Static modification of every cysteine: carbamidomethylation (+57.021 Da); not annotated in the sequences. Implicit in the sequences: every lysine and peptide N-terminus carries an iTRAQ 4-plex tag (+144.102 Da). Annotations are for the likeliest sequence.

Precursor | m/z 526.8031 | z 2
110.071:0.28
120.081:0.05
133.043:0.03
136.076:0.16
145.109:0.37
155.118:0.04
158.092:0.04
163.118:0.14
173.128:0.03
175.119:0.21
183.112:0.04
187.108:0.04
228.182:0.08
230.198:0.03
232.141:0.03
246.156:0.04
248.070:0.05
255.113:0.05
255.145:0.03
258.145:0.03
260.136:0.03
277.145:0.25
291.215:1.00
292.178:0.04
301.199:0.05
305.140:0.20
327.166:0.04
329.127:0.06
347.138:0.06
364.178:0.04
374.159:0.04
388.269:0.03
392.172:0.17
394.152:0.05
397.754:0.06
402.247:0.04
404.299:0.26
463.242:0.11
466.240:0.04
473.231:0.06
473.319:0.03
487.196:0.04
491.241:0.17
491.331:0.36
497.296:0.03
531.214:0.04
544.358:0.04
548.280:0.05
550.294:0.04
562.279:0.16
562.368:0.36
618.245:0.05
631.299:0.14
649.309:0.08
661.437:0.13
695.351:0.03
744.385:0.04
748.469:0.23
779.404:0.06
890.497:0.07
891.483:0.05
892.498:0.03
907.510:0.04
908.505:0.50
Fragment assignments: y1 at 291.215; y2 at 404.299; y3 at 491.331; y4 at 562.368; y5 at 661.437; y6 at 748.469; b1 at 305.140; b2 at 392.172; b3 at 491.241; b4 at 562.279; b5 at 649.309; y3-H2O at 473.319; y4-H2O at 544.358; b2-H2O at 374.159; b3-H2O at 473.231; b5-H2O at 631.299; b6-H2O at 744.385; a1 at 277.145; a2 at 364.178; a3 at 463.242; internal-SV at 187.108; internal-SVA at 258.145; C(cam) immonium at 133.043; tag ion at 145.109
Candidate peptides: {"CSVASIK": 0.99}
PTMs: only the fixed ones; Formula: C39[13C]6H81N11[15N]2O13S; Protein match: Eukaryotic translation initiation factor 2 subunit 2 (Eif2s2, Q99L45); Organism: Mus musculus

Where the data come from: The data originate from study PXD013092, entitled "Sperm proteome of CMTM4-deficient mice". Sampled organism(s): Mus musculus. Proteolysis was carried out with trypsin. Run on Q Exactive.